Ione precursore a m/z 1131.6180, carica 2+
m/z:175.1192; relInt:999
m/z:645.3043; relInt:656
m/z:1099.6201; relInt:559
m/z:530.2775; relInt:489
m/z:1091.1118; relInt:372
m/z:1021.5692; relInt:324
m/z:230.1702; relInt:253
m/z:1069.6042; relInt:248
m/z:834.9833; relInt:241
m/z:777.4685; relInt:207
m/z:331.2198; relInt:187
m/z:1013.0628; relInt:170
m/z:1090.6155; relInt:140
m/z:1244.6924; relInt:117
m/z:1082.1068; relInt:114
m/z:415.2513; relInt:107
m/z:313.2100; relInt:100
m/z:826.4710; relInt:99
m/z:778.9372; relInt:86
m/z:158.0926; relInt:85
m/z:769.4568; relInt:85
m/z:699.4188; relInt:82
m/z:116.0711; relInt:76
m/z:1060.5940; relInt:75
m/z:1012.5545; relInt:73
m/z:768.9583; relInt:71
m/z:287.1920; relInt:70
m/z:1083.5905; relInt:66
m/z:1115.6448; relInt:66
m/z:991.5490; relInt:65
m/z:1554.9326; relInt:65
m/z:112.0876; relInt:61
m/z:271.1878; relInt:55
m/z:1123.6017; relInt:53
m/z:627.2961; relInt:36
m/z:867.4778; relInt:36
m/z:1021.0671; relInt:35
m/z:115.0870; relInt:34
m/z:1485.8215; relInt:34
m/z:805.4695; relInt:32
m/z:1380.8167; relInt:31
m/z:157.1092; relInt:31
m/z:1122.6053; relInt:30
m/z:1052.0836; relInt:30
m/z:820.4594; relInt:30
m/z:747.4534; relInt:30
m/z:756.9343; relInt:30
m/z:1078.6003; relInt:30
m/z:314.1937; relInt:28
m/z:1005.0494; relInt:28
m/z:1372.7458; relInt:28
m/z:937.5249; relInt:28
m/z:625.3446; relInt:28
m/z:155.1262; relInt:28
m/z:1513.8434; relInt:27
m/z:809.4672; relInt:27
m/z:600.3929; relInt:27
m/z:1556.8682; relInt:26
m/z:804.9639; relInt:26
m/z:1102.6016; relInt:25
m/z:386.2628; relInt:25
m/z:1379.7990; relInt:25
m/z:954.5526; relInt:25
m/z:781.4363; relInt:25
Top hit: [TMT6plex]-GQDDLK[TMT6plex]EQLAM[Oxidation]VERR
ID confidence: 99%
Mods: a TMT 6/10/11-plex tag on the N-terminus, a TMT 6/10/11-plex tag on K6 and oxidation on M11 | Elemental formula: C89[13C]8H166N26[15N]2O31S | Mass error: +0.5 ppm | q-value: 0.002 | Species: Mus musculus | Neutral mass: 2261.221 Da
Fragment assignments:
y1	175.1192
b4	645.3043
parent-CH4SO++	1099.6201
b3	530.2775
intact tag	230.1702
y11-CH4SO++	777.4685
y2	331.2198
b7	1244.6924
b2	415.2513
y2-H2O	313.2100
b10++	778.9372
y1-NH3	158.0926
b1	287.1920
y9-CH4SO	1083.5905
b6	1115.6448
R-NH3 immonium	112.0876
b4-H2O	627.2961
b9	1485.8215
y1-H2O	157.1092
parent-H2O++	1122.6053
y2-NH3	314.1937
b8	1372.7458
y11++	809.4672
int LK[TMT6plex]E	600.3929
b10	1556.8682
y8-CH4SO	954.5526

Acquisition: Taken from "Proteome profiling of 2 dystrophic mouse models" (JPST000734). Sample species: Mus musculus. Conditions of this sample: strain: C57BL/6 background; material: tibialis anterior muscle; health: mixed: healthy and Duchenne muscular dystrophy models; time: 16 weeks of age; multiplexed genotypes: wild type, mdx, mdx52 (3 mice each); fraction: IEF fraction 66. The protease used was trypsin. The fragmentation method was HCD, and the measurements were made on Q Exactive.